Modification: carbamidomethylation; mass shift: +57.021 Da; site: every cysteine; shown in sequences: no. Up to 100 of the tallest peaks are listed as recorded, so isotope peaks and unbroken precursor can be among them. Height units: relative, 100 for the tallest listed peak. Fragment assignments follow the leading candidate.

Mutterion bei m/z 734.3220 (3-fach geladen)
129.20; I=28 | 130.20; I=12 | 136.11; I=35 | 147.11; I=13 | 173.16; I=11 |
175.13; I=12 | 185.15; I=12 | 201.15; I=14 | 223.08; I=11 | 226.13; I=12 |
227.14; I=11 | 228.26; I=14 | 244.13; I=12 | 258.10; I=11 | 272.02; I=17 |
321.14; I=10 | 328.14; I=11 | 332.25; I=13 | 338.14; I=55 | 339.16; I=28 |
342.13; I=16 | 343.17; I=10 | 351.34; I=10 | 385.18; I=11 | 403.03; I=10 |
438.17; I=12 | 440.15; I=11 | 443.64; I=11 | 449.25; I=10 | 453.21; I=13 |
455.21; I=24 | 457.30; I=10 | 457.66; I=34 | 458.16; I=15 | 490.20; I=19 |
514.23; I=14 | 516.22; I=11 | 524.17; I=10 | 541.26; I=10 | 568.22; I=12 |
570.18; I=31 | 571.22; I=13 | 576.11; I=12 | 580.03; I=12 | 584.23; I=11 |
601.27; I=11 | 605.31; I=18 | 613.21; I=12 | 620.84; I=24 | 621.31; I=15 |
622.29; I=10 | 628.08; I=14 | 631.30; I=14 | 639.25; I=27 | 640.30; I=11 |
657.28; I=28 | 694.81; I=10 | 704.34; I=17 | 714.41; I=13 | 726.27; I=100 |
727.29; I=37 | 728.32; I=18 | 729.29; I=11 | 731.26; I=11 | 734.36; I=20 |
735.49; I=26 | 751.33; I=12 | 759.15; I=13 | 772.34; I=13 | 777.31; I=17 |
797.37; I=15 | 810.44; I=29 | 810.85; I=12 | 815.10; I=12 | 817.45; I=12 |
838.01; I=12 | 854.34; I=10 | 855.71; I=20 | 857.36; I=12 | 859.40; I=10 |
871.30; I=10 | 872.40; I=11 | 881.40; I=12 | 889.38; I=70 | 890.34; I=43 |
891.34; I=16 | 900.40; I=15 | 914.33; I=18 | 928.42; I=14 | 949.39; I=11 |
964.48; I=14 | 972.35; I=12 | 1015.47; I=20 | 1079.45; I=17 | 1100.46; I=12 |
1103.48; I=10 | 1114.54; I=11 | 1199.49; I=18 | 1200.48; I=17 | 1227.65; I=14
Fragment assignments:
- y1 +R, 175.13
- y2 +Y, 338.14
- y3 +D, 453.21
- y4 +D, 568.22
- y5 +A, 639.25
- y6 +S, 726.27
- y7 +Y, 889.38
- y15^2, 881.40
- b4, 440.15
- b7 +DEL, 797.37
- b11, 1199.49
- b15^2, 817.45
- y2-NH3, 321.14
- y7-H2O, 871.30
- Y immonium, 136.11
- y5 13C, 640.30
- y6 13C, 727.29
- y7 13C, 890.34
First choice: VKDPDELN(deam)GDDIYSADDYR
How sure: 0.95
Precursor error: -0.1 ppm; Backbone bonds with an ion: 10 of 18; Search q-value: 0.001; Residues whose order the peaks leave open: V1-P4, D5-L7, N8-D11

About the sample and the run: The sample is from Trichodesmium erythraeum IMS101. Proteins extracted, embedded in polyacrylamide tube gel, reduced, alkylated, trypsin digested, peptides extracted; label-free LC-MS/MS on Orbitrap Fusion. Proteins were proteolysed with trypsin. The measurements were made on Orbitrap Fusion. Fragments were measured at unit resolution, so match them within 0.5 m/z.